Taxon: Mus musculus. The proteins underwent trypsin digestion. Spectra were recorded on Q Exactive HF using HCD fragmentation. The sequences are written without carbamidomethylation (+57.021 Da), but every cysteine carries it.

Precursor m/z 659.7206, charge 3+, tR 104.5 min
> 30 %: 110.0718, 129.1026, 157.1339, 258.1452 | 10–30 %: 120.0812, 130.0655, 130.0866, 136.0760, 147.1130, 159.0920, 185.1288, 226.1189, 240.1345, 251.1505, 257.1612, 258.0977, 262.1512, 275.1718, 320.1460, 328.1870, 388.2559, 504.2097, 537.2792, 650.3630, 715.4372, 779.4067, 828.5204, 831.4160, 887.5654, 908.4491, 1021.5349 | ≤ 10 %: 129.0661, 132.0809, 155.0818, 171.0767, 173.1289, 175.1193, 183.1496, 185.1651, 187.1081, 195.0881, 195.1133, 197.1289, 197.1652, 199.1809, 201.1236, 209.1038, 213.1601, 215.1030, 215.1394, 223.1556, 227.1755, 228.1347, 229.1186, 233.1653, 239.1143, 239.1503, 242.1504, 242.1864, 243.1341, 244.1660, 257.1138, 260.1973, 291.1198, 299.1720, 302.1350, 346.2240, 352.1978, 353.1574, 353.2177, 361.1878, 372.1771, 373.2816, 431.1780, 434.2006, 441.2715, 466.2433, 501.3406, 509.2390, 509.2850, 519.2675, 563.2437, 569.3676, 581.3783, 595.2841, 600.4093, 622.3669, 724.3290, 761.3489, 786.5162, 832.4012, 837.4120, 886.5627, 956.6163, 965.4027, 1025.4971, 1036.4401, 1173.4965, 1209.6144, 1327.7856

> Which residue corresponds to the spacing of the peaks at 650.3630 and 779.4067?
The step is 129.0437; glutamate (E) has residue mass 129.0426 and matches it.

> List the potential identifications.
#1 ALNTHIEELKLDVLLQK - almost certain, 99%

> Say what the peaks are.
y1 at 147.11; y2 at 275.17; y3 at 388.26; y4 at 501.34; y5 at 600.41; y6 at 715.44; y7 at 828.52; y8 at 956.62; y11 at 1327.79; b2 at 185.13; b3 at 299.17; b5 at 537.28; b6 at 650.36; b7 at 779.41; b8 at 908.45; b9 at 1021.53; y1-H2O at 129.10; y1-NH3 at 130.09; y2-H2O at 257.16; y2-NH3 at 258.15; b5-H2O at 519.27; a2 at 157.13; a5 at 509.29; a6 at 622.37; internal-LDV at 328.19; internal-THI at 352.20; internal-NTH at 353.16; internal-IEE at 372.18; internal-LDVL at 441.27; internal-LNTH at 466.24; internal-HIEE at 509.24; Imm-H at 110.07